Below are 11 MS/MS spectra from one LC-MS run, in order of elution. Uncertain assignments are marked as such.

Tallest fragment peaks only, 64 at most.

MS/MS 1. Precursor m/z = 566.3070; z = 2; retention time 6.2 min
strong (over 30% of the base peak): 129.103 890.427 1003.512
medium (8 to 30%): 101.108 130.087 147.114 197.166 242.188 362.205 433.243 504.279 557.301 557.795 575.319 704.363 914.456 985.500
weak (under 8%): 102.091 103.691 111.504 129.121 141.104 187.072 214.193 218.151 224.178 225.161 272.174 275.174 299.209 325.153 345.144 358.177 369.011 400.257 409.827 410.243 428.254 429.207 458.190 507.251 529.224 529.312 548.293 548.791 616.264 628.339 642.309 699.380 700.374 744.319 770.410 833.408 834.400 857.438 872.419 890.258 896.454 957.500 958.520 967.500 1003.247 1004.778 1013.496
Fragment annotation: 147.114 -> y1, 218.151 -> y2, 275.174 -> y3, 362.205 -> y4, 433.243 -> y5, 504.279 -> y6, 575.319 -> y7, 704.363 -> y8, 833.408 -> y9, 890.427 -> y10, 1003.512 -> y11, 242.188 -> b2, 299.209 -> b3, 428.254 -> b4, 557.301 -> b5, 628.339 -> b6, 770.410 -> b8, 857.438 -> b9, 914.456 -> b10, 985.500 -> b11, 129.103 -> y1-H2O, 130.087 -> y1-NH3, 872.419 -> y10-H2O, 224.178 -> b2-H2O, 225.161 -> b2-NH3, 410.243 -> b4-H2O, 896.454 -> b10-H2O, 967.500 -> b11-H2O, 101.108 -> a1, 214.193 -> a2, 400.257 -> a4, 957.500 -> a11, 557.795 -> precursor-NH3++, 187.072 -> internal-GE
Call: KLGEEAAASGAK
Est. probability: 99%
Other contenders: nothing close
Mods: none
Error: +5.6 ppm
Cleavages seen: 11 of 11
From protein: UDP-N-acetylmuramoyl-tripeptide--D-alanyl-D-alanine ligase (murF, A0A4V0YQL1)
Residues: 380-391

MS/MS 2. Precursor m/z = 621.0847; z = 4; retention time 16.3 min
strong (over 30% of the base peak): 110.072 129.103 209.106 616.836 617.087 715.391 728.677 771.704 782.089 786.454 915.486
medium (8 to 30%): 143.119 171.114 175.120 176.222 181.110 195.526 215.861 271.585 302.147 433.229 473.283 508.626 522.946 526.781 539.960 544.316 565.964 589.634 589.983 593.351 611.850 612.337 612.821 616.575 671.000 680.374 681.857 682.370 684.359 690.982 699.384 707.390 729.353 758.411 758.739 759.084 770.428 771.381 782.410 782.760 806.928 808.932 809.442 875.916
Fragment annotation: 175.120 -> y1, 786.454 -> y7, 915.486 -> y8, 526.781 -> y9++, 612.821 -> y11++, 808.932 -> y15++, 758.411 -> y22+++, 782.089 -> y23+++, 209.106 -> b2, 433.229 -> b9++, 715.391 -> b15++, 522.946 -> b16+++, 565.964 -> b17+++, 589.634 -> b18+++, 181.110 -> a2, 616.575 -> precursor-H2O++++, 616.836 -> precursor-NH3++++, 110.072 -> H immonium, 617.087 -> precursor-NH3++++ isotope, 758.739 -> y22+++ isotope
Call: HAEAAGTKVHLAATAHEANEIIAR
Est. probability: 90%
Other contenders: nothing close
Mods: none
Error: +8.6 ppm
Cleavages seen: 9 of 23
From protein: (Fe-S)-binding protein (C3Y92_09480, A0A4P6HN49)
Residues: 75-98

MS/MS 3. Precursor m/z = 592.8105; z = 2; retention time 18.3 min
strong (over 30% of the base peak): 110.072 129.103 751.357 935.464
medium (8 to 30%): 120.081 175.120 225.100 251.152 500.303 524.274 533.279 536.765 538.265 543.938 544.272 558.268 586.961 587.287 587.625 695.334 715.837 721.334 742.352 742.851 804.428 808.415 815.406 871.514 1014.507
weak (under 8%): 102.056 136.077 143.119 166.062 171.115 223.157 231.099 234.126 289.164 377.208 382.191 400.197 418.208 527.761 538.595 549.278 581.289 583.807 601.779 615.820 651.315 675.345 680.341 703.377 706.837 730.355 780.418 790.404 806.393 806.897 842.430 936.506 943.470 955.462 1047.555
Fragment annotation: 175.120 -> y1, 558.268 -> y4, 842.430 -> y7, 943.470 -> y8, 1014.507 -> y9, 171.115 -> b2, 143.119 -> a2, 583.807 -> precursor-H2O++, 136.077 -> Y immonium
Call: AVATGNIGYYR
Est. probability: 90%
Other contenders: nothing close
Mods: none
Error: +6.6 ppm
Cleavages seen: 5 of 10
From protein: Methyltransferase FkbM domain-containing protein (C3Y92_04510, A0A4V0YQJ7)
Residues: 168-178

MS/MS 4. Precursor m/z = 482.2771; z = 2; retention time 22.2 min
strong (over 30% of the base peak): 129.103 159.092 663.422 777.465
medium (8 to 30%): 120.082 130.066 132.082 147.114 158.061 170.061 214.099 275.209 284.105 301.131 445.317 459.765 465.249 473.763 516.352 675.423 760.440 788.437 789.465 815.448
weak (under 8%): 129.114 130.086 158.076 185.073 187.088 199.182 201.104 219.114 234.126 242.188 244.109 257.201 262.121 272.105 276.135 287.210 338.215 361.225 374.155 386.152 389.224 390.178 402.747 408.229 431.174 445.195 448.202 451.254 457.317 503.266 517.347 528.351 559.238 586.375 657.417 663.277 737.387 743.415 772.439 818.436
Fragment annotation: 147.114 -> y1, 275.209 -> y2, 445.317 -> y4, 516.352 -> y5, 663.422 -> y6, 777.465 -> y7, 301.131 -> b2, 448.202 -> b3, 129.103 -> y1-H2O, 130.086 -> y1-NH3, 257.201 -> y2-H2O, 760.440 -> y7-NH3, 284.105 -> b2-NH3, 431.174 -> b3-NH3, 559.238 -> b5-NH3, 473.763 -> precursor-NH3++, 219.114 -> internal-FA, 234.126 -> internal-NF-CO, 242.188 -> internal-LK, 262.121 -> internal-NF, 276.135 -> internal-FAG, 390.178 -> internal-NFAG, 120.082 -> F immonium, 159.092 -> W immonium
Call: WNFAGLKK
Est. probability: 99%
Other contenders: nothing close
Mods: none
Error: +6.1 ppm
Cleavages seen: 6 of 7
From protein: Large ribosomal subunit protein uL3 (rplC, A0A4P6HMJ8)
Residues: 128-135

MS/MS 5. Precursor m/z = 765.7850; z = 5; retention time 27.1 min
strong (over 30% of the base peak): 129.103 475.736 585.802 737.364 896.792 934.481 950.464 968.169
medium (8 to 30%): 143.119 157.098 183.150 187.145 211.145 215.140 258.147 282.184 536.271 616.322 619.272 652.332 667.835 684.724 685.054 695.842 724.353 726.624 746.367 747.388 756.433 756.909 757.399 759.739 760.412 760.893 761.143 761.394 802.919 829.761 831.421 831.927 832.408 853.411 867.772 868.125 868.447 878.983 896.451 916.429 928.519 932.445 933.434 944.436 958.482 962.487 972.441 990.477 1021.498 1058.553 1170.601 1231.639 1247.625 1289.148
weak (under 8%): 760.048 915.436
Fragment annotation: 652.332 -> y6, 853.411 -> y8, 950.464 -> y9, 475.736 -> y9++, 1021.498 -> y10, 1231.639 -> y12, 616.322 -> y12++, 536.271 -> b9++, 1170.601 -> b10, 585.802 -> b10++, 695.842 -> b12++, 746.367 -> b13++, 802.919 -> b14++, 831.421 -> b15++, 129.103 -> y1-H2O, 932.445 -> y9-H2O, 933.434 -> y9-NH3, 737.364 -> b13-H2O++, 282.184 -> internal-PLA, 831.927 -> b15++ isotope
Call: RFVHVSTDEVYGTLGPDGKFSEATPLAPNSPYSASK
Est. probability: 90%
Other contenders: nothing close
Mods: none
Error: +5.0 ppm
Cleavages seen: 11 of 35
From protein: dTDP-glucose 4,6-dehydratase (rfbB, A0A4P6HLP5)
Residues: 122-157

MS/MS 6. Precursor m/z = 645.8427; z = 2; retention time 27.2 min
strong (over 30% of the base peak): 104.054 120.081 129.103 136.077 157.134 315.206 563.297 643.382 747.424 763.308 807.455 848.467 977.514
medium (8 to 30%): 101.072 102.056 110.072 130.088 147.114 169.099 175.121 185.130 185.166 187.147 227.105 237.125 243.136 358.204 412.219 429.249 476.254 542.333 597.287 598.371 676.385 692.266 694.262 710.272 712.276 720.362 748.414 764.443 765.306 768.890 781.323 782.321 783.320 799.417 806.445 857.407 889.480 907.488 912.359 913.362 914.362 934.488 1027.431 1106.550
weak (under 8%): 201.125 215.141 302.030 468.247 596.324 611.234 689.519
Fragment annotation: 175.121 -> y1, 563.297 -> y5, 676.385 -> y6, 747.424 -> y7, 848.467 -> y8, 977.514 -> y9, 1106.550 -> y10, 185.130 -> b2, 597.287 -> b6-H2O, 157.134 -> a2, 102.056 -> E immonium, 120.081 -> F immonium
Call: ALEETALPFSGR
Est. probability: 99%
Other contenders: nothing close
Mods: none
Error: +7.2 ppm
Cleavages seen: 7 of 11
From protein: Tfp pilus assembly protein PilF (C3Y92_18375, A0A4P6HQM7)
Residues: 254-265

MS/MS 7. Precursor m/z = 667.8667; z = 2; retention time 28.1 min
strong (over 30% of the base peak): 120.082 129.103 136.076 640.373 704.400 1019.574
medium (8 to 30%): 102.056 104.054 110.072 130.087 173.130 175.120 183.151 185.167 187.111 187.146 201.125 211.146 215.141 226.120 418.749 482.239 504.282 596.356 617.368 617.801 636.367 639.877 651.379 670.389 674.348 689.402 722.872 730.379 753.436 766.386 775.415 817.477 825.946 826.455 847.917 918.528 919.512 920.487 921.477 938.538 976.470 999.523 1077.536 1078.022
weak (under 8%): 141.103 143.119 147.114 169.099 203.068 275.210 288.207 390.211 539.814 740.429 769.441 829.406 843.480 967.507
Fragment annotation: 175.120 -> y1, 504.282 -> y4, 617.368 -> y5, 704.400 -> y6, 817.477 -> y7, 918.528 -> y8, 1019.574 -> y9, 203.068 -> b2, 102.056 -> E immonium
Call: SDITTLSLTEVR
Est. probability: 99%
Other contenders: nothing close
Mods: none
Error: +7.4 ppm
Cleavages seen: 8 of 11
From protein: Glutamyl-tRNA(Gln) amidotransferase subunit A (gatA, A0A4P6HTF2)
Residues: 2-13

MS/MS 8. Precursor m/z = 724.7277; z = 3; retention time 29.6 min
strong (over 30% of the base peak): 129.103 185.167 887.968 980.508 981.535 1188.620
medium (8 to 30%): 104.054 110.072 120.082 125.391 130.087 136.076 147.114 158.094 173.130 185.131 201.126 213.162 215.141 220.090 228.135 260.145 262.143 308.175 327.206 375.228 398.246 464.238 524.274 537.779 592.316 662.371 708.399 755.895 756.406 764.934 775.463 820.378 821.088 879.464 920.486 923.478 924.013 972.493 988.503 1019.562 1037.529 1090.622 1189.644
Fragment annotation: 147.114 -> y1, 662.371 -> y5, 775.463 -> y6, 1090.622 -> y9, 887.968 -> y15++, 923.478 -> y16++, 980.508 -> y17++, 213.162 -> b2, 327.206 -> b3, 398.246 -> b4, 755.895 -> b14++, 129.103 -> y1-H2O, 130.087 -> y1-NH3, 879.464 -> y15-NH3++, 185.167 -> a2, 104.054 -> M immonium
Call: VLNAPTDNKEMAIIMDRIK
Est. probability: 90%
Other contenders: nothing close
Mods: none
Error: +7.8 ppm
Cleavages seen: 7 of 18
From protein: Adenosylhomocysteinase (ahcY, A0A4P6HHK5)
Residues: 158-176

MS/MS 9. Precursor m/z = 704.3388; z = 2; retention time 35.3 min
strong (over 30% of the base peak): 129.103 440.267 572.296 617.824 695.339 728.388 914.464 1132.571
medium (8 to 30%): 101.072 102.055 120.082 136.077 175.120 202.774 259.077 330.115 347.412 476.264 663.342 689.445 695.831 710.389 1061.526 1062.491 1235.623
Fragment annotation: 175.120 -> y1, 572.296 -> y4, 728.388 -> y6, 914.464 -> y7, 1061.526 -> y8, 1132.571 -> y9, 259.077 -> b2-NH3, 330.115 -> b3-NH3, 101.072 -> a1, 695.339 -> precursor-H2O++, 695.831 -> precursor-NH3++, 120.082 -> F immonium
Call: QM(+15.99)AFWGVPWNR
Est. probability: 99%
Other contenders: nothing close
Mods: oxidation on M2
Error: +5.4 ppm
Cleavages seen: 6 of 10
From protein: succinate dehydrogenase (C3Y92_04765, A0A4P6HHJ3)
Residues: 99-109

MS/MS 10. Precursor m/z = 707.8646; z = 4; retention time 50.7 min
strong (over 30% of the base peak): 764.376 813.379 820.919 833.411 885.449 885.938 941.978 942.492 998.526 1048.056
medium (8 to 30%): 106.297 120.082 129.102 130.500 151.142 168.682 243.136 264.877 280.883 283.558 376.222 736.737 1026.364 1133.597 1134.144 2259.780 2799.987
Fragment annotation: 813.379 -> y7, 764.376 -> y14++, 820.919 -> y15++, 885.449 -> y16++, 941.978 -> y17++, 998.526 -> y18++, 1048.056 -> y19++, 736.737 -> y20+++, 833.411 -> b8, 129.102 -> y1-H2O, 243.136 -> internal-LE, 120.082 -> F immonium
Call: NGFNMGLVLLEIGDDVSKIHDGDELK
Est. probability: 90%
Other contenders: nothing close
Mods: none
Error: +8.2 ppm
Cleavages seen: 8 of 25
From protein: 3-isopropylmalate dehydratase small subunit (leuD, A0A4P6I2W6)
Residues: 93-118

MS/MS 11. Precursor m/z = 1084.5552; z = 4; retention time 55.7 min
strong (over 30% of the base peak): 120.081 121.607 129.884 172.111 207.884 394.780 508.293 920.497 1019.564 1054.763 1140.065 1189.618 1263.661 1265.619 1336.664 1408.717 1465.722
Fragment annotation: 508.293 -> y4, 920.497 -> y8, 1019.564 -> y9, 1265.619 -> y11, 1336.664 -> y12, 1140.065 -> b21++, 1189.618 -> b22++, 120.081 -> F immonium
Call: FLSDEEKKGLTEAFGLEVGDIVFFQAGAADMVNNALGYLR
Est. probability: 60%
Other contenders: other [40%]

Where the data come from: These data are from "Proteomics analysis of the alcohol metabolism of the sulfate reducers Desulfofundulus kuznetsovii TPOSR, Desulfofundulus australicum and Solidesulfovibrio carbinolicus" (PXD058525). Label-free proteomics of sulfate-reducing bacteria grown on different alcohols as electron donors, with lactate as a non-alcohol control, to identify the alcohol dehydrogenases and aldehyde oxidoreductases used. Desulfofundulus kuznetsovii TPOSR was grown on methanol, ethanol, propanediols, butanol, pentanol and heptanol, with and without cobalt and vitamin B12. Desulfofundulus australicum and Solidesulfovibrio carbinolicus were grown on methanol, ethanol and lactate, in biological triplicates. Recorded for this sample: material: cells; genotype: wild type; treatment: electron donor: ethanol; dose: 20 mM; medium: sulfate basal medium with cobalt and vitamin B12; time: mid-exponential phase. The peptides result from digestion with trypsin. Recorded with HCD fragmentation (instrument: Orbitrap Exploris 480).